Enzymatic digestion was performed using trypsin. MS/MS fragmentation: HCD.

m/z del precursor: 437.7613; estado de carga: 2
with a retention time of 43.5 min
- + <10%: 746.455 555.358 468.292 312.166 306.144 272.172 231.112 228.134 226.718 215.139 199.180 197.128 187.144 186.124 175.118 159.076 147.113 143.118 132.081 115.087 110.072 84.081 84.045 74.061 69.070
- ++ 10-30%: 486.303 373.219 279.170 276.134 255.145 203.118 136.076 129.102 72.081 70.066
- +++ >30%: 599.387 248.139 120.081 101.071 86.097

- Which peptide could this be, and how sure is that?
  1. [+57.0215]-AFLLTPR: 0.85

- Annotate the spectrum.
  {"y1+": 175.118, "y2+": 272.172, "y3+": 373.219, "y4+": 486.303, "y5+": 599.387, "y6+": 746.455, "b2+": 276.134, "y2-NH3+": 255.145, "y4-H2O+": 468.292, "a1+": 101.071, "a2+": 248.139, "int(LT-CO)": 187.144, "int(LT-H2O)": 197.128, "int(LT)": 215.139, "imm P": 70.066, "imm T": 74.061, "imm L/I": 86.097, "imm F": 120.081}

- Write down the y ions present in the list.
  y1, y2, y3, y4, y5 and y6.

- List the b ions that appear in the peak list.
  b2.

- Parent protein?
  Apolipoprotein M (APOM, O95445), residues 172 to 178.

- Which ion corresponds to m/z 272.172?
  The peak at m/z 272.172 is the ion y2+, which here means the last 2 residues (PR), charge 1+.